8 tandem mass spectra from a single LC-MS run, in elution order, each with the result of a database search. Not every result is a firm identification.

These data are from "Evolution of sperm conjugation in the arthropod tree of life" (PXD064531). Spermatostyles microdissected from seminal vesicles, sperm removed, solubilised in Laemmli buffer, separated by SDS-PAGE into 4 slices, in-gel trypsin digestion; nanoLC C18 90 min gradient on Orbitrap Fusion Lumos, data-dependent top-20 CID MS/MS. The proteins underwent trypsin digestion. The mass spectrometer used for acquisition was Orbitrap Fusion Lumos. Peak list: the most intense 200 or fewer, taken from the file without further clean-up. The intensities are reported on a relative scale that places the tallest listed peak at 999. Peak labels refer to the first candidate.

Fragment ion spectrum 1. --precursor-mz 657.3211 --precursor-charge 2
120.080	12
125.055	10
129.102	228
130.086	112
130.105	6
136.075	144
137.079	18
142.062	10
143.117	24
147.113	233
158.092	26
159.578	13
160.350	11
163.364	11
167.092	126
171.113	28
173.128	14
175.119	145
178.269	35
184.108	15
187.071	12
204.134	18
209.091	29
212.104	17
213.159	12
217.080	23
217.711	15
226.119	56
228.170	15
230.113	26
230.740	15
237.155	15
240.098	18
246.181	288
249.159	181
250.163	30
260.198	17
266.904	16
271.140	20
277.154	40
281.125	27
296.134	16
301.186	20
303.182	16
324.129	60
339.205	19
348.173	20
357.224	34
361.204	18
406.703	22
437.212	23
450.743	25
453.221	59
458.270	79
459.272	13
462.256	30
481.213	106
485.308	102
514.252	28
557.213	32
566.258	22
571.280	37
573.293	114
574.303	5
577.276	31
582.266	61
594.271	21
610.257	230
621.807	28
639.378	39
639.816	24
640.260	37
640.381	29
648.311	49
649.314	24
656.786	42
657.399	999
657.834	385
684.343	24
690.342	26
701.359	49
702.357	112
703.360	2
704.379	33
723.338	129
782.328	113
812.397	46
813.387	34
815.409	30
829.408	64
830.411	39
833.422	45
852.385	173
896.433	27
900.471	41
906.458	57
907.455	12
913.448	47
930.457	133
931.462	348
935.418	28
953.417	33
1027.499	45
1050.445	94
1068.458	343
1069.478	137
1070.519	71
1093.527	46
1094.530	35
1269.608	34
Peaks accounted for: 129.102 is y1-18, 130.086 is y1-17, 130.105 is y1-18+i, 147.113 is y1, 228.170 is y2-18, 246.181 is y2, 361.204 is y3, 437.212 is int H[+57.0215]EL, 453.221 is a4, 462.256 is y4, 481.213 is b4, 514.252 is y8^2, 566.258 is int H[+57.0215]ELE, 573.293 is y5-18, 610.257 is b5, 621.807 is y10^2, 648.311 is prec-18^2, 704.379 is y6, 723.338 is b6, 815.409 is y7-18, 833.422 is y7, 852.385 is b7, 935.418 is b8-18, 953.417 is b8, 1027.499 is y8, 1050.445 is b9-18, 1068.458 is b9
Peptide candidates:
  ASQH[+57.0215]ELETDVK - strong
Molecular formula: C54H88N16O22

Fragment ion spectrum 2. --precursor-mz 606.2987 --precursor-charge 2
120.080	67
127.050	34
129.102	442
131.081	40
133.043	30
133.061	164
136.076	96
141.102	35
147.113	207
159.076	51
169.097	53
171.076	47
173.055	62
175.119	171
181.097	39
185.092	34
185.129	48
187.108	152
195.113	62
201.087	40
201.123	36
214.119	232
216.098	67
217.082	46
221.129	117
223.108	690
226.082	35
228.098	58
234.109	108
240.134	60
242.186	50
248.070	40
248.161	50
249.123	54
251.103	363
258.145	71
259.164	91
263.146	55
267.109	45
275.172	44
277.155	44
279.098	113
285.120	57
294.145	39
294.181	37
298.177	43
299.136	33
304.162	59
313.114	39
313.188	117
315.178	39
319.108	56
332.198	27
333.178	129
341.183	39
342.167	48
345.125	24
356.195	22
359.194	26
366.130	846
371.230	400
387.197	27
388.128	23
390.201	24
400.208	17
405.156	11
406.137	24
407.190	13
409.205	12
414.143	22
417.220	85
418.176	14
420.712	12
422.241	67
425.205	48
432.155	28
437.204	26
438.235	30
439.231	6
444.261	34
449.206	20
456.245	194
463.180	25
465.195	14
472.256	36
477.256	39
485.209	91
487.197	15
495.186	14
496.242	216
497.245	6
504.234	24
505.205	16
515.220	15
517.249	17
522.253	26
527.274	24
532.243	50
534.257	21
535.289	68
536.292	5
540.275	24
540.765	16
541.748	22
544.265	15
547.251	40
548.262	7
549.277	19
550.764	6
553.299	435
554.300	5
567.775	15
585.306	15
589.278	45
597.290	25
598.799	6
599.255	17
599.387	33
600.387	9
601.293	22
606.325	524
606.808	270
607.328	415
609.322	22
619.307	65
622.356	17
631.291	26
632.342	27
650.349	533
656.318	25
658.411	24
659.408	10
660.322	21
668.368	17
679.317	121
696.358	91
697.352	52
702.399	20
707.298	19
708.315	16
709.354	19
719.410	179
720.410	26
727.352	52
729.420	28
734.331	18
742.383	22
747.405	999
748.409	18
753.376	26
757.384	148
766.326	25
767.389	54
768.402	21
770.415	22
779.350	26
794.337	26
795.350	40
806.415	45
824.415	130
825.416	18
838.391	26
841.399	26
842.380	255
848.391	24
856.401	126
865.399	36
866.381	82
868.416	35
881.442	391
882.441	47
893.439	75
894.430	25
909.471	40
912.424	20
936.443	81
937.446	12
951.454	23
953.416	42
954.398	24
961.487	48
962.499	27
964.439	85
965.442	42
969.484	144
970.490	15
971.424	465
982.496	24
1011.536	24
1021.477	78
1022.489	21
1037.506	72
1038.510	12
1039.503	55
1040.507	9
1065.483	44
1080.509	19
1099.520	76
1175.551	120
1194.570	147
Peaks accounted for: nothing assigned
Peptide candidates: no peptide assigned

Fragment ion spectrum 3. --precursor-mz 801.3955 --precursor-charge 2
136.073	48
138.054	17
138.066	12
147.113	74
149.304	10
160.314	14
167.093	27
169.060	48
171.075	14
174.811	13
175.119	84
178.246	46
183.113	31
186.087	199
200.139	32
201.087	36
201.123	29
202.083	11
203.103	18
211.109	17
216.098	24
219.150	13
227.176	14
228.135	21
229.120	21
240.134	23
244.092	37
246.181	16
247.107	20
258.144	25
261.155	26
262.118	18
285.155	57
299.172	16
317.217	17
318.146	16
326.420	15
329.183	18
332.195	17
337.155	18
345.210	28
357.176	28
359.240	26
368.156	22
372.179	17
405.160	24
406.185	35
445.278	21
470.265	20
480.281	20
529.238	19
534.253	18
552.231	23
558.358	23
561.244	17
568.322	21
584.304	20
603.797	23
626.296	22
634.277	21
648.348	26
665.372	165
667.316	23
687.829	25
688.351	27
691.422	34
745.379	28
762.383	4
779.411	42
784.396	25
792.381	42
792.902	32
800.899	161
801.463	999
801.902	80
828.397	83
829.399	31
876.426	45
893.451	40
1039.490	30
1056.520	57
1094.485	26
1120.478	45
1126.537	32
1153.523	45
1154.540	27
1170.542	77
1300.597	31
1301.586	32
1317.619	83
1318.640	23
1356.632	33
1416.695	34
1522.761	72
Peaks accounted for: 136.073 is immonium Y, 147.113 is y1, 169.060 is b2-17, 186.087 is b2, 200.139 is int QV-28, 228.135 is int QV, 262.118 is int FN, 285.155 is b3, 406.185 is int PNH[+57.0215], 529.238 is b5-17, 568.322 is y4, 648.348 is y5-17, 665.372 is y5, 762.383 is y6-17, 779.411 is y6, 792.381 is prec-18^2, 876.426 is y7-17, 893.451 is y7, 1039.490 is y8-17, 1056.520 is y8, 1153.523 is y9-17, 1300.597 is y10-17, 1317.619 is y10, 1416.695 is y11
Peptide candidates:
  GQVFNYNNPNH[+57.0215]LK - weak

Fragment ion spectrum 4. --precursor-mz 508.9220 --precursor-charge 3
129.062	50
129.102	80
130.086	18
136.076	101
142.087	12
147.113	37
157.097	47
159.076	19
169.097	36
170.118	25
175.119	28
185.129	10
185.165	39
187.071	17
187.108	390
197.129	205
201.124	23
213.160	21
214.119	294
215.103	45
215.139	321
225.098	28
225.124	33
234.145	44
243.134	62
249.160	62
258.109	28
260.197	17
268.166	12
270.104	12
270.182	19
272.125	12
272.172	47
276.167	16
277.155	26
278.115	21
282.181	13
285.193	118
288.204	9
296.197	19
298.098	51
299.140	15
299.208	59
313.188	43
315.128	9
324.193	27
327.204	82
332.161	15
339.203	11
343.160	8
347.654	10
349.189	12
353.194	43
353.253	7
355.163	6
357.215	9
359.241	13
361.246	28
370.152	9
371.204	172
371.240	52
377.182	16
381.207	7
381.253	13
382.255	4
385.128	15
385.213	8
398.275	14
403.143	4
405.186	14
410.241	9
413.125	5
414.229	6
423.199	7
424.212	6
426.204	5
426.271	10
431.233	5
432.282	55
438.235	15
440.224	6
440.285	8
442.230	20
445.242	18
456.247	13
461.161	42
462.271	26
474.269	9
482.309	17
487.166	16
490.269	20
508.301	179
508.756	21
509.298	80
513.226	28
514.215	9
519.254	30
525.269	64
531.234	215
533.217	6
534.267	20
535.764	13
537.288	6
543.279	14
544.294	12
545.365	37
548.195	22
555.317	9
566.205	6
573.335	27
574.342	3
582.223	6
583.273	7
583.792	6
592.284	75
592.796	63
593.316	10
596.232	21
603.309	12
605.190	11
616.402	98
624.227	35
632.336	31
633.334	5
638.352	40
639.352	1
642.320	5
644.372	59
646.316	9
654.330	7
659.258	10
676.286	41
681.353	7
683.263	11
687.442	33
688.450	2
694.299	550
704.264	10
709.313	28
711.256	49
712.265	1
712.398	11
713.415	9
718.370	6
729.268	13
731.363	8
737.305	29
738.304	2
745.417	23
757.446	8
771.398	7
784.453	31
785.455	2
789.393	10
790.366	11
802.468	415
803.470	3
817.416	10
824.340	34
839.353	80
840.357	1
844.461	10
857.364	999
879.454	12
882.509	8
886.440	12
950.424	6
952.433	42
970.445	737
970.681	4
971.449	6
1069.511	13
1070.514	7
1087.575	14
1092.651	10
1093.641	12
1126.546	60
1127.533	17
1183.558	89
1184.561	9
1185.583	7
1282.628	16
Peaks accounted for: 129.102 is y1-18, 130.086 is y1-17, 136.076 is immonium Y, 147.113 is y1, 157.097 is int VG, 185.165 is int IV-28, 213.160 is int IV, 214.119 is int VGG, 215.139 is a2, 225.098 is int HS, 225.124 is b2-18, 234.145 is y2, 243.134 is b2, 249.160 is int LY-28, 270.104 is int C[+57.0215]H-28, 270.182 is int IVG, 277.155 is int LY, 298.098 is int C[+57.0215]H, 313.188 is int VGGV, 324.193 is b3-18, 327.204 is int IVGG, 347.654 is y5^2, 353.194 is y3-18, 371.204 is y3, 385.128 is int C[+57.0215]HS, 438.235 is b5-18, 456.247 is b5, 461.161 is int YC[+57.0215]H, 487.166 is int YYC[+57.0215], 513.226 is y4-18, 531.234 is y4, 548.195 is int YC[+57.0215]HS, 555.317 is b6, 583.273 is y10-18^2, 592.284 is y10^2, 624.227 is int YYC[+57.0215]H, 646.316 is b11^2, 676.286 is y5-18, 694.299 is y5, 839.353 is y6-18, 840.357 is y6-18+i, 857.364 is y6, 952.433 is y7-18, 970.445 is y7, 971.449 is y7+i, 1069.511 is y8, 1070.514 is y8+i, 1126.546 is y9, 1183.558 is y10, 1184.561 is y10+i, 1282.628 is y11
Peptide candidates:
  EIVGGVLYYC[+57.0215]HSK - moderate

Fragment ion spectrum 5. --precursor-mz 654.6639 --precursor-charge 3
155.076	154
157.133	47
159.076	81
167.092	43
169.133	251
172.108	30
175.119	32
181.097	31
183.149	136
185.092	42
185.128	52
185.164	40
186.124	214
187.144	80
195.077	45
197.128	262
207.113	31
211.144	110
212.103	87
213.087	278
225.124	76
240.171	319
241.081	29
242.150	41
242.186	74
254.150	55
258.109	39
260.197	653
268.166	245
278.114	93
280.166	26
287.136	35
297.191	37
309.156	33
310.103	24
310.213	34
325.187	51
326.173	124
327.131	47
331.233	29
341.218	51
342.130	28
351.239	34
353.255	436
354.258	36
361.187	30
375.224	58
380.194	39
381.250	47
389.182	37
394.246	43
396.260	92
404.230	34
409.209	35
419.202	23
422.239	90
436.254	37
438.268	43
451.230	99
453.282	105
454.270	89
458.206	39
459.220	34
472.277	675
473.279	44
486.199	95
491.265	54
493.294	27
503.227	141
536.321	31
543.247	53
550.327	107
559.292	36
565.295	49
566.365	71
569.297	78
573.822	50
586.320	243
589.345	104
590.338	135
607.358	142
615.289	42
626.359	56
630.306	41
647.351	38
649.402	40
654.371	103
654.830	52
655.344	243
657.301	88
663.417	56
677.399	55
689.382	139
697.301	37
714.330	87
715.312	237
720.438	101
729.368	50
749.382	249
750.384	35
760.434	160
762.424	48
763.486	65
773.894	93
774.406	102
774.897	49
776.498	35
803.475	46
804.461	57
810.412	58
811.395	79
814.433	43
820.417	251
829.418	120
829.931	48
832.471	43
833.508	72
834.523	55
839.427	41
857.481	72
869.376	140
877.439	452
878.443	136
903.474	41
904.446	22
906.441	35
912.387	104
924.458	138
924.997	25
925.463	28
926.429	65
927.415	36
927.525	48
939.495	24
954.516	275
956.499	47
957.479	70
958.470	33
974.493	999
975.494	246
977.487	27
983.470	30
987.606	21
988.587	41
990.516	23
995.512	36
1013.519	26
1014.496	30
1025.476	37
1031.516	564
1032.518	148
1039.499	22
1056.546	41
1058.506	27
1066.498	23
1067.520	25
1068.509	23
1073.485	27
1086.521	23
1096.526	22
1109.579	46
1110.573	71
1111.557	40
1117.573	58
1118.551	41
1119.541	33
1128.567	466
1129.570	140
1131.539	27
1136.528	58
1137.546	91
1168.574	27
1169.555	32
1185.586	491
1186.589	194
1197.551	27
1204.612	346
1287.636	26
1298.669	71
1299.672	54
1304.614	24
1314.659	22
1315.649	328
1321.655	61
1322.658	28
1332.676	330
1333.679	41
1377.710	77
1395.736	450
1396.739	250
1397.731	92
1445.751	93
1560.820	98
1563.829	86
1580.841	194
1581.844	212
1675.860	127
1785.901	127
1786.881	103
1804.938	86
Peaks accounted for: 159.076 is b2, 242.186 is y2-18, 260.197 is y2, 287.136 is b3, 331.233 is y3, 491.265 is y4, 559.292 is y9^2, 590.338 is y5, 630.306 is b6, 760.434 is y7, 773.894 is y13^2, 829.418 is y14-18^2, 954.516 is y8, 1117.573 is y9, 1204.612 is y10, 1314.659 is y11-18, 1315.649 is y11-17, 1332.676 is y11, 1333.679 is y11+i, 1445.751 is y12, 1675.860 is y14, 1785.901 is y15-18, 1786.881 is y15-17
Peptide candidates:
  SAQETIQSYH[+57.0215]AVVC[+57.0215]ALK - strong
Molecular formula: C84H136N24O28S

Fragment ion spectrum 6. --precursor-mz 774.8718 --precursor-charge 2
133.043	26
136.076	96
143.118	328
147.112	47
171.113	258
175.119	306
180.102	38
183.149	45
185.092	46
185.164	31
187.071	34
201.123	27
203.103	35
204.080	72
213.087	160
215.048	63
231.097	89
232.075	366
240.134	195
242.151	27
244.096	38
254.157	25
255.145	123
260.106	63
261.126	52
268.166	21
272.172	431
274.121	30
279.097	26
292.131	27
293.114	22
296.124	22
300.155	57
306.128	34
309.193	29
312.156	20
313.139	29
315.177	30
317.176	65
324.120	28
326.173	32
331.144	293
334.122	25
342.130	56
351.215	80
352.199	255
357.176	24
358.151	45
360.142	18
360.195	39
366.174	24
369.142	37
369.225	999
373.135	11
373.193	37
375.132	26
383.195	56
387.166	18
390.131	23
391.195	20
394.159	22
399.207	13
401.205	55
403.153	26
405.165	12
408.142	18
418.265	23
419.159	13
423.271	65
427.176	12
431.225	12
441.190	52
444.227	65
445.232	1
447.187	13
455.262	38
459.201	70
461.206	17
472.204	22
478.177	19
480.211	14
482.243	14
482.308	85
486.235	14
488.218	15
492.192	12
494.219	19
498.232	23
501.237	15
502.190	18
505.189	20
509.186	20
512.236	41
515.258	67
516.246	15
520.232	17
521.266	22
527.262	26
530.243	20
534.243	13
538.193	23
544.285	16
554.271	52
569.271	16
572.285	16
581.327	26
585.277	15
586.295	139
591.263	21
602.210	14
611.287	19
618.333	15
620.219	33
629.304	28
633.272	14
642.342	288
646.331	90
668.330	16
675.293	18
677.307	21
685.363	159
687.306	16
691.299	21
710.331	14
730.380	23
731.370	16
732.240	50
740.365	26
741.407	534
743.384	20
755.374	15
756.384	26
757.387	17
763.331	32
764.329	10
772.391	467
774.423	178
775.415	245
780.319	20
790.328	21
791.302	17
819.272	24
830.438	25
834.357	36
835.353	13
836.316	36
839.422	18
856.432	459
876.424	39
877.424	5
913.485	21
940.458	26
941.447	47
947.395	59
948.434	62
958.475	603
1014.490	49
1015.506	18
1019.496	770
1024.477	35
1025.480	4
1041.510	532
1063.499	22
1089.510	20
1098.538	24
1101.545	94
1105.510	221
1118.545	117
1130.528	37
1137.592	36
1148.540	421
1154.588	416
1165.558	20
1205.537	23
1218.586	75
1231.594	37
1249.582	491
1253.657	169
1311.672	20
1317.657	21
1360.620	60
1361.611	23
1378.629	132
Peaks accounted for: 133.043 is immonium C(cam), 136.076 is immonium Y, 143.118 is a2, 171.113 is b2, 175.119 is y1, 203.103 is int ET-28, 213.087 is int ET-18, 231.097 is int ET, 255.145 is y2-17, 260.106 is int VC[+57.0215], 272.172 is y2, 274.121 is int C[+57.0215]I, 279.097 is int YD, 293.114 is int EY, 300.155 is b3, 342.130 is int ETE-18, 351.215 is y3-18, 352.199 is y3-17, 360.142 is int ETE, 369.225 is y3, 373.193 is int VC[+57.0215]I, 375.132 is int DVC[+57.0215], 383.195 is b4-18, 390.131 is int EYD-18, 394.159 is int TEY, 401.205 is b4, 408.142 is int EYD, 482.308 is y4, 488.218 is int DVC[+57.0215]I, 509.186 is int TEYD, 512.236 is b5-18, 530.243 is b5, 538.193 is int YDVC[+57.0215], 642.342 is y5, 675.293 is b6-18, 741.407 is y6, 790.328 is b7-18, 856.432 is y7, 1019.496 is y8, 1130.528 is y9-18, 1148.540 is y9, 1249.582 is y10, 1360.620 is y11-18, 1361.611 is y11-18+i, 1378.629 is y11
Peptide candidates:
  GIETEYDVC[+57.0215]IPPR - strong
Molecular formula: C67H105N17O23S

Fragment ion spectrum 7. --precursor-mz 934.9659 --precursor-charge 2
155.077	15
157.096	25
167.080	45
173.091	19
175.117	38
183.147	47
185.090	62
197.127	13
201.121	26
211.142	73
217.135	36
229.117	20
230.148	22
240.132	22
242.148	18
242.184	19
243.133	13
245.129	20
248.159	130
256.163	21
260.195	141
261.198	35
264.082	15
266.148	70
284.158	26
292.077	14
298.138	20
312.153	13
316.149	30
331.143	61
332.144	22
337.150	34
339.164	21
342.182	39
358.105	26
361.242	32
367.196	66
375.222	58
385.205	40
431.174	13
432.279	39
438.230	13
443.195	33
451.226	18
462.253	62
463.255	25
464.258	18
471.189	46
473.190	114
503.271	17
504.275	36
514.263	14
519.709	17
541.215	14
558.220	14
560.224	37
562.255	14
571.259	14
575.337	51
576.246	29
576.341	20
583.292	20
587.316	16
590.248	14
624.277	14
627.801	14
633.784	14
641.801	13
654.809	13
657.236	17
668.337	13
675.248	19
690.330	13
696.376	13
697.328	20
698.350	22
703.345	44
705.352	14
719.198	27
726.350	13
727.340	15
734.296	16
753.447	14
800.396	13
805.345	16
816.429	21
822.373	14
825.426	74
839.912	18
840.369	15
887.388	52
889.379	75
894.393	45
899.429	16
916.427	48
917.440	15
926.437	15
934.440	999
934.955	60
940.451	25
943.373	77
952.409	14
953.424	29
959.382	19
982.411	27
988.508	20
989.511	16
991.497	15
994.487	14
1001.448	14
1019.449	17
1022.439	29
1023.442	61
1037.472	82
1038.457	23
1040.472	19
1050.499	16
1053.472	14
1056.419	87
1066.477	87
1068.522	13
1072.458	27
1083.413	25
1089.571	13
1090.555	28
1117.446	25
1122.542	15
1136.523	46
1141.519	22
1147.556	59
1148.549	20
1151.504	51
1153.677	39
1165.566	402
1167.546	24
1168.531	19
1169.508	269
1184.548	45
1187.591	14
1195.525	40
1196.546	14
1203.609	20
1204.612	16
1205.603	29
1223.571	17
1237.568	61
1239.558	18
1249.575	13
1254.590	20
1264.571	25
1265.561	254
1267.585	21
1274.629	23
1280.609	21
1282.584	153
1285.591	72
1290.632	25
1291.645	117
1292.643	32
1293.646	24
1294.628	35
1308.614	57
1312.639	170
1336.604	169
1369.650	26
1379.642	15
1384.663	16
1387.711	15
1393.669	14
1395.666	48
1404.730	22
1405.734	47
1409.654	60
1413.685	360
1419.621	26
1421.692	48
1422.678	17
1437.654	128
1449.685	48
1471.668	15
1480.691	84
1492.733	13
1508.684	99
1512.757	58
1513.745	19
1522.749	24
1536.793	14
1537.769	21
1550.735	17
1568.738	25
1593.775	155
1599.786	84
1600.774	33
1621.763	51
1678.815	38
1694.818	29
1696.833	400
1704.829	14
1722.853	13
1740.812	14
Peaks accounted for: 173.091 is b2, 230.148 is y2-18, 242.148 is a3, 248.159 is y2, 266.148 is int PSV-18, 284.158 is int PSV, 339.164 is b4-18, 361.242 is y3, 385.205 is int TPSV, 432.279 is y4, 438.230 is b5-18, 583.292 is y10^2, 698.350 is y12-18^2, 734.296 is int PQDE[+21.9819]LE, 800.396 is y14^2, 825.426 is y7, 839.912 is y15-18^2, 899.429 is y16^2, 926.437 is prec-17^2, 940.451 is y8, 1050.499 is y9-18, 1068.522 is y9, 1147.556 is y10-18, 1165.566 is y10, 1195.525 is b11, 1280.609 is a12, 1294.628 is y11-18, 1308.614 is b12, 1312.639 is y11, 1395.666 is y12-18, 1409.654 is a13, 1413.685 is y12, 1419.621 is b13-18, 1437.654 is b13, 1480.691 is a14, 1508.684 is b14, 1512.757 is y13, 1593.775 is a15, 1599.786 is y14, 1621.763 is b15, 1678.815 is y15-18, 1696.833 is y15, 1704.829 is b16-18
Peptide candidates:
  ATPSVTFPQDELEALTK with a sodium ion in place of a proton (+21.982 Da) (unlocalised) - strong

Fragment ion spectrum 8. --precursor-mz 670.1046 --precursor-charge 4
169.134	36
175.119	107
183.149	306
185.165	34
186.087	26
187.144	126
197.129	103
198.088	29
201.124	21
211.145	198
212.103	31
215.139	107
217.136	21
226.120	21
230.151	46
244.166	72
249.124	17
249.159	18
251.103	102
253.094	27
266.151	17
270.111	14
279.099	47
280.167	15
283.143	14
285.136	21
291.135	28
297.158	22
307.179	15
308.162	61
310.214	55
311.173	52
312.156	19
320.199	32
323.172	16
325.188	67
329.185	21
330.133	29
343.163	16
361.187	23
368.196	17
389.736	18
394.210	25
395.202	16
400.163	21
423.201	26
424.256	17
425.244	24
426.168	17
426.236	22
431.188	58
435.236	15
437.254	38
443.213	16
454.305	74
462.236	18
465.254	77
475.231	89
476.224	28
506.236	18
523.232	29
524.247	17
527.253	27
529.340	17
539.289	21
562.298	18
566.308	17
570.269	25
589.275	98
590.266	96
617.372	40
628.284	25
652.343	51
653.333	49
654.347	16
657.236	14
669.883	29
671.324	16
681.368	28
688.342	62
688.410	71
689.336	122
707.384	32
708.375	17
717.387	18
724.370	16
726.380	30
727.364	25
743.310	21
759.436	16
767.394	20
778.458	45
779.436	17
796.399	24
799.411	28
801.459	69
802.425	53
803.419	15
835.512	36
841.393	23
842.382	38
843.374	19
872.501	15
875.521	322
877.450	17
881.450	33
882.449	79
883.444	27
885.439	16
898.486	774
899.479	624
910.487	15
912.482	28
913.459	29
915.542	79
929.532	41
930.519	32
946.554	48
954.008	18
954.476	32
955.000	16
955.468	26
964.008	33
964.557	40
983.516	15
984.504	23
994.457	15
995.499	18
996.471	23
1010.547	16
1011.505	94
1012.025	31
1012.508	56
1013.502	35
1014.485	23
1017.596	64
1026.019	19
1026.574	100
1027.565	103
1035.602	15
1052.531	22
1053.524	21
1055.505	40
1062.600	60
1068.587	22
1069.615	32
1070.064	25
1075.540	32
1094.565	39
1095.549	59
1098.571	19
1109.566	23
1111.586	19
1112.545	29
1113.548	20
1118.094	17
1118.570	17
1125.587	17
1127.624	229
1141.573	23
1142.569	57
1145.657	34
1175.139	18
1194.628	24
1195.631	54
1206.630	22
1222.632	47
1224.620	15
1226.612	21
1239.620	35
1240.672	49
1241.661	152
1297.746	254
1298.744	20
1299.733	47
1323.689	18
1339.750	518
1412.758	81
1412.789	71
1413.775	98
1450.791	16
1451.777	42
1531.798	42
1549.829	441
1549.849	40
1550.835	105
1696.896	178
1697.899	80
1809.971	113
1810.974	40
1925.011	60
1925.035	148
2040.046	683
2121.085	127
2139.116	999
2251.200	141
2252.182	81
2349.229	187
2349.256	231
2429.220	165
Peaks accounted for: 175.119 is y1, 183.149 is int PI-28, 186.087 is int NA, 187.144 is a2, 197.129 is b2-18, 211.145 is int PI, 212.103 is int NP, 215.139 is b2, 230.151 is int TK, 253.094 is int HD, 285.136 is int FH, 310.214 is int PIV, 311.173 is b3-18, 312.156 is b3-17, 325.188 is int NPI, 329.185 is b3, 330.133 is int VN[+0.9840]D, 361.187 is y3, 400.163 is int FHD, 423.201 is int HDGL, 425.244 is int PIVN[+0.9840], 426.236 is b4, 475.231 is y4, 566.308 is y15^3, 589.275 is y5, 688.342 is y6, 767.394 is b14-17^2, 881.450 is y8-17, 898.486 is y8, 954.008 is y17-18^2, 954.476 is y17-17^2, 1011.505 is y18-18^2, 1012.025 is y18-17^2, 1026.574 is y9, 1070.064 is y19^2, 1111.586 is b10-17, 1118.094 is y20-17^2, 1127.624 is y10, 1175.139 is y21^2, 1194.628 is b22^2, 1297.746 is y12, 1298.744 is y12+i, 1412.758 is y13, 1531.798 is y14-18, 1549.829 is y14, 1550.835 is y14+i, 1696.896 is y15, 1697.899 is y15+i, 1809.971 is y16, 1810.974 is y16+i, 1925.011 is y17, 2040.046 is y18, 2121.085 is y19-18, 2139.116 is y19, 2349.229 is y21
Peptide candidates:
  ITNPIVN[+0.9840]DLFHDGLTKPLVNNADR - strong
Molecular formula: C118H189N33O38